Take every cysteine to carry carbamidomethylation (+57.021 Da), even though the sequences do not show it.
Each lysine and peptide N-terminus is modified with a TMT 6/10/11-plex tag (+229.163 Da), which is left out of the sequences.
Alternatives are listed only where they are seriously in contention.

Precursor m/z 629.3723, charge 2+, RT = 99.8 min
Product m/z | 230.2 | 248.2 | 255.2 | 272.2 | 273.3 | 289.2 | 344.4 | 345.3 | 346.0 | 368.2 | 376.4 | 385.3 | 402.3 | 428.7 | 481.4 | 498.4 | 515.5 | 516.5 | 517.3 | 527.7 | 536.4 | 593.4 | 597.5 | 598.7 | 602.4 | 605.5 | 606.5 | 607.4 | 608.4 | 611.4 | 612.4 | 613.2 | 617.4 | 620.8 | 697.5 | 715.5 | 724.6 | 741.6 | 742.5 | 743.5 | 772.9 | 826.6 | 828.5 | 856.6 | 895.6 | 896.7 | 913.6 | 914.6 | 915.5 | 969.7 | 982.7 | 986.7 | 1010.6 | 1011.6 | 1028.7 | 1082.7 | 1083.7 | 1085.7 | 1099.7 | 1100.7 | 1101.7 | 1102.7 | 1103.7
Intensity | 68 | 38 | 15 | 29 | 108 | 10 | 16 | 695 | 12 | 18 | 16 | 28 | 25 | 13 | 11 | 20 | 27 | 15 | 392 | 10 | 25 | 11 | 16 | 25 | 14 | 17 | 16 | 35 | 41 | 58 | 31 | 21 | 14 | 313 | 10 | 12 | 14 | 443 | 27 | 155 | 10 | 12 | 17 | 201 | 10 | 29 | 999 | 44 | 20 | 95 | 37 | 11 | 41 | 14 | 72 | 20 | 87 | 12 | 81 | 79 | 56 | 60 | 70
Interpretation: N(+0.98)GDILLLNR - 98%
Formula: C52[13C]4H97N14[15N]O17
Explained intensity: 73%
Cleavages seen: 5 of 8
From protein: DNA-directed RNA polymerase I subunit RPA1 (POLR1A, O95602)
Taxon: Homo sapiens
Measured neutral mass: 1256.730 Da
Annotation: {"y2": 289.2, "y4": 515.5, "y6": 741.6, "y8": 913.6, "b1": 345.3, "b3": 517.3, "b5": 743.5, "b7": 969.7, "b8": 1083.7, "y2-NH3": 272.2, "y4-NH3": 498.4, "y5-NH3": 611.4, "y8-NH3": 896.7, "y7 or b6": 856.6, "p-H2O²⁺": 620.8, "y6 13C": 742.5, "y8 13C": 914.6}

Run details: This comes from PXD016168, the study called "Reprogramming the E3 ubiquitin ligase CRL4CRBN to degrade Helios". Organism(s): Homo sapiens. The sample: run type: fraction series; strain: Jurkat; material: cells; health: T-cell acute lymphoblastic leukemia cell line; time: 4 hours; tmt channels: vehicle (DMSO) x3, ALV1 1 µM, ALV2 1 µM; fraction: 14. enzyme=trypsin. Instrument: Orbitrap Fusion Lumos; fragmentation: CID. Expect fragment mass errors of up to 0.5 m/z.